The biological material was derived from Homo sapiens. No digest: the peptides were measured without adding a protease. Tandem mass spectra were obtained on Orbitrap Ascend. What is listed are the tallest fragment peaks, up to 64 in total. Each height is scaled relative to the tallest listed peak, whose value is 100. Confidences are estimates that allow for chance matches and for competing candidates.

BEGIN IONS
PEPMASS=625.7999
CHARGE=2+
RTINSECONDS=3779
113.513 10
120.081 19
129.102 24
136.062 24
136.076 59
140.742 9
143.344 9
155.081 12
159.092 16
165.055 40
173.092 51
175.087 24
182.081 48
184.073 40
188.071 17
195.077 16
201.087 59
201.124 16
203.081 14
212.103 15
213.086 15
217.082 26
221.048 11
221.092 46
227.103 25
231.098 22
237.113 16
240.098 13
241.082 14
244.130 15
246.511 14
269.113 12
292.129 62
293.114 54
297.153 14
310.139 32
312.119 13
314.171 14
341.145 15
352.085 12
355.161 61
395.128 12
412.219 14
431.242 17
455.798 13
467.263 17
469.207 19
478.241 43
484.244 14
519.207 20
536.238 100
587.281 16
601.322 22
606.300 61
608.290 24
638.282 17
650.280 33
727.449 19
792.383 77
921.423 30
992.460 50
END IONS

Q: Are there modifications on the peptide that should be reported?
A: No modifications to list.

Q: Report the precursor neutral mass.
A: 1249.585 Da; that is (m/z − 1.00728) times 2.

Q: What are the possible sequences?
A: AEISTVNPEQY
Match probability: 0.99

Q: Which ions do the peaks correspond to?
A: {"y4": 536.238, "y2-H2O": 292.129, "PEQ internal": 355.161, "b2": 201.087, "immonium Y": 136.076, "y2-NH3": 293.114, "a2": 173.092, "y1": 182.081, "y5": 650.280, "y2": 310.139, "b6": 601.322, "y4-NH3": 519.207, "NPEQ internal": 469.207, "NPE internal": 341.145, "b3": 314.171, "b5-H2O": 484.244, "TVNP internal": 412.219}

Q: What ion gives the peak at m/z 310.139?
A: It is y2 at m/z 310.139: the last 2 residues (QY), charge 1+.

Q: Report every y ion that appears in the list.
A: y1, y2, y4 and y5.

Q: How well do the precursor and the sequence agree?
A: theoretical_mz=625.7986; error=+2.1 ppm.